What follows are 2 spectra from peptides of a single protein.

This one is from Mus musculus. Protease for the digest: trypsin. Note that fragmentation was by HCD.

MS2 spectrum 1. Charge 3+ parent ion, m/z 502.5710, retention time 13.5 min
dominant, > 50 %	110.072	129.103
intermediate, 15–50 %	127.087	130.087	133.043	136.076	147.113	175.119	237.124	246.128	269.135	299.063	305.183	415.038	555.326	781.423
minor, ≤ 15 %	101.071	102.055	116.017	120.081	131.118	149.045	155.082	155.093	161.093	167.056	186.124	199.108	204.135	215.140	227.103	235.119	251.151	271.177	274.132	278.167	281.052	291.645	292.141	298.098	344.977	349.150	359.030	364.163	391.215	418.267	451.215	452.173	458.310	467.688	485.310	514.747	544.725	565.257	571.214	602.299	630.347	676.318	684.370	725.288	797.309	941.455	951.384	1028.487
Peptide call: GPHC[Carbamidomethyl]LC[Carbamidomethyl]PEHLTGK
Confidence: 99%
Ions assigned: 110.07 immonium H | 129.10 y1-H2O | 147.11 y1 | 781.42 y7 | 127.09 a2 | 133.04 immonium C(cam) | 130.09 y1-NH3 | 305.18 y3 | 555.33 y5 | 204.14 y2 | 418.27 y4 | 725.29 b6 | 292.14 b3 | 451.22 y11+++ | 274.13 b3-H2O | 251.15 internal-HL | 544.73 b9++ | 298.10 internal-HC[Carbamidomethyl] | 155.08 b2 | 565.26 b5 | 391.22 y7++ | 215.14 internal-LT | 364.16 internal-PEH | 452.17 b4 | 676.32 y11++ | 278.17 y5++ | 941.46 y8 | 199.11 internal-PE-CO | 571.21 internal-HC[Carbamidomethyl]LC[Carbamidomethyl] | 102.06 immonium E | 951.38 b8 | 186.12 y2-H2O | 684.37 y6 | 227.10 internal-PE | 235.12 internal-PH

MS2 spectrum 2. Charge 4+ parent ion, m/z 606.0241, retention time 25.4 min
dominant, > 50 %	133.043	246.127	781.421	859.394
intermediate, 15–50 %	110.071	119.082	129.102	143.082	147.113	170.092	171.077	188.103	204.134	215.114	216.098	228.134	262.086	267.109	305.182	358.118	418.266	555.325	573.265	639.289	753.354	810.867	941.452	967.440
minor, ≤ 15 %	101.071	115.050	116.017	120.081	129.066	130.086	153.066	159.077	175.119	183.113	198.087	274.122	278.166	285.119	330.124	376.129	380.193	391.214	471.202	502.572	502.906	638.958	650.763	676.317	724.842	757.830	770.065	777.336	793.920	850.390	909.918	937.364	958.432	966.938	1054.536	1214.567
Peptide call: GGTC[Carbamidomethyl]INTPN[Deamidated]GPHC[Carbamidomethyl]LC[Carbamidomethyl]PEHLTGK
Confidence: 99%
Ions assigned: 859.39 y15++ | 133.04 immonium C(cam) | 246.13 internal-C[Carbamidomethyl]I-CO | 781.42 y7 | 216.10 b3 | 188.10 a3 | 753.35 y13++ | 573.27 y15+++ | 110.07 immonium H | 129.10 y1-H2O | 305.18 y3 | 267.11 internal-EH | 555.33 y5 | 228.13 internal-IN | 358.12 b4-H2O | 810.87 y14++ | 147.11 y1 | 418.27 y4 | 967.44 y17++ M+1 | 941.45 y8 | 204.13 y2 | 262.09 internal-TC[Carbamidomethyl] | 198.09 b3-H2O | 909.92 y16++ | 966.94 y17++ | 958.43 y17-NH3++ | 1054.54 y9 | 502.91 y13+++ M+1 | 676.32 y11++ | 274.12 internal-C[Carbamidomethyl]I | 850.39 y15-H2O++ | 391.21 y7++ | 130.09 y1-NH3 | 1214.57 y10 | 502.57 y13+++ | 376.13 b4 | 724.84 y12++ | 380.19 internal-EHL | 115.05 b2 | 471.20 b5-H2O | 159.08 internal-GT | 278.17 y5++

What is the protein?
Coagulation factor XII (F12, Q80YC5).

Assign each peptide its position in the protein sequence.
GGTCINTPNGPHCLCPEHLTGK (107-128), GPHCLCPEHLTGK (116-128).

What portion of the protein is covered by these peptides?
They cover 22 of 597 residues (4%).